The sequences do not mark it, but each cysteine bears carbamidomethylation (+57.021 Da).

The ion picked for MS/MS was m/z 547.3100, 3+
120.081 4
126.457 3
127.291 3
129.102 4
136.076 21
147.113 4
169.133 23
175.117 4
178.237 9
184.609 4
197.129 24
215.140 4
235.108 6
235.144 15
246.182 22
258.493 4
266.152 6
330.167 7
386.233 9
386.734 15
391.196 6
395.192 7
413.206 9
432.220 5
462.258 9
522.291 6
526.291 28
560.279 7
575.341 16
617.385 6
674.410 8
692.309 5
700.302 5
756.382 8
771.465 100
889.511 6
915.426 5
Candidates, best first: {"EITPVSEIPVITDVK": "high"}
Molecular formula: C74H126N16O25
Share of listed intensity explained: 66%
Backbone bonds with an ion: 7 of 14
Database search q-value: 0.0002
Protein's organism: Trichoplusia ni
Order not fixed by the main ion series: E1-E7, T12-D13
Explained peaks:
147.113: y_1
246.182: y_2
462.258: y_4
575.341: y_5
674.410: y_6
771.465: y_7
386.233: y_7^2+
756.382: b_7
129.102: y_1-18
522.291: b_5-18
215.140: a_2
169.133: internal PV-28
197.129: internal PV
330.167: internal SEI
413.206: internal PVSE
526.291: internal PVSEI

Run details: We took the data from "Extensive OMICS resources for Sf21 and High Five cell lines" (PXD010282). The study covers Spodoptera frugiperda and Trichoplusia ni. Conditions of this sample: strain: High Five; material: cells; extract: tryptic peptides, high pH reversed-phase prefractionated; method: MaxQuant Andromeda peak list, HCD FTMS. Enzyme used for proteolysis: trypsin. Peaks come from MaxQuant's processed lists, in which most multiply charged fragments are given as 1+.